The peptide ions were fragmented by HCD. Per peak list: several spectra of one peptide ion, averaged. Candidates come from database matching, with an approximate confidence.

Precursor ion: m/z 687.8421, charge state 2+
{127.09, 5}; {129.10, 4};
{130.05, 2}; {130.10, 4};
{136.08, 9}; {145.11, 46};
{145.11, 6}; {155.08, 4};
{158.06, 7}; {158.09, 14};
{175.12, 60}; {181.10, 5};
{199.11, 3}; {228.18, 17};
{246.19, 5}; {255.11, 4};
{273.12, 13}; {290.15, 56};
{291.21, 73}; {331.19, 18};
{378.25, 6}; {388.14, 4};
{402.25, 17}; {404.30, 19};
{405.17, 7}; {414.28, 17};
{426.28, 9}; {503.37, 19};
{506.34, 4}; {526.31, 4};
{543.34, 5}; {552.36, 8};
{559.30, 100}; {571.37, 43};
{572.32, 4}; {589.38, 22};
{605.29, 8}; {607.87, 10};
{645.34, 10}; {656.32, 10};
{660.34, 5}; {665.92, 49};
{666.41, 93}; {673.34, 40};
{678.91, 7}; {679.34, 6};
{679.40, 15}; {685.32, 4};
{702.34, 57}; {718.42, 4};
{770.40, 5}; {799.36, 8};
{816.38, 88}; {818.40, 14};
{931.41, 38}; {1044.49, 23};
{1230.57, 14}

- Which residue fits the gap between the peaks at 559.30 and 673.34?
  Observed difference: 114.04. Matching residue: asparagine (N). Residue mass: 114.04.

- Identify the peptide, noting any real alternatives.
  [+144.1021]-WIDNPTVDDR (prob. 99%)

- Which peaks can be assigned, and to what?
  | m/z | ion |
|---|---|
| 175.12 | y1+ |
| 290.15 | y2+ |
| 405.17 | y3+ |
| 605.29 | y5+ |
| 702.34 | y6+ |
| 816.38 | y7+ |
| 931.41 | y8+ |
| 1044.49 | y9+ |
| 331.19 | b1+ |
| 559.30 | b3+ |
| 673.34 | b4+ |
| 770.40 | b5+ |
| 158.09 | y1-NH3+ |
| 273.12 | y2-NH3+ |
| 388.14 | y3-NH3+ |
| 685.32 | y6-NH3+ |
| 799.36 | y7-NH3+ |
| 656.32 | b4-NH3+ |
| 645.34 | a4+ |
| 181.10 | int(PT-H2O) |
| 199.11 | int(PT) |
| 145.11 | whole tag |